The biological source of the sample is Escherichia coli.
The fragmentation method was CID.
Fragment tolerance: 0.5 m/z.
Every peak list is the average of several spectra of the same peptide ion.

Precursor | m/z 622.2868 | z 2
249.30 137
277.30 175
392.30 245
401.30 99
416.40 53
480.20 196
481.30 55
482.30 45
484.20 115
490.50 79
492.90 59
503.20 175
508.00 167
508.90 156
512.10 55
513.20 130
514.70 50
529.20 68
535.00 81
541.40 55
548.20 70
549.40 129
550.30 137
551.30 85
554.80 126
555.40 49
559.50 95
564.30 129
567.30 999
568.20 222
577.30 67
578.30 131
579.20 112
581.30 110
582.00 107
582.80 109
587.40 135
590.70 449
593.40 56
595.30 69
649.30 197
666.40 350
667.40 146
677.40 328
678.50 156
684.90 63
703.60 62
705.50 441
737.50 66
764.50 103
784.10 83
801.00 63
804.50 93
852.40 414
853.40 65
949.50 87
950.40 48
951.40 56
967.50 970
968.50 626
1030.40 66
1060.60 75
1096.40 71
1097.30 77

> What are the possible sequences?
YLDWVSGEM(ox)K
Assignment confidence: near certain

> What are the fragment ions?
{"a2": 249.30, "b2": 277.30, "b3": 392.30, "y4": 480.20, "y4 isotope": 481.30, "y8++": 484.20, "a4 or y5-NH3": 550.30, "y5": 567.30, "y5 isotope": 568.20, "b4": 578.30, "y6-NH3": 649.30, "y6": 666.40, "y6 isotope": 667.40, "b5": 677.40, "b5 isotope": 678.50, "b6": 764.50, "y7": 852.40, "y7 isotope": 853.40, "y8-H2O": 949.50, "y8": 967.50, "y8 isotope": 968.50}

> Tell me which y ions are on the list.
y4, y5, y6, y7 and y8.

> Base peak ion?
m/z 567.30 is y5: the last 5 residues (SGEMK), charge 1+.

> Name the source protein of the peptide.
Protein YnjB (ynjB, P76223), residues 49 to 58.

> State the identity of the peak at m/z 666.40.
m/z 666.40 is y6: the last 6 residues (VSGEMK), charge 1+.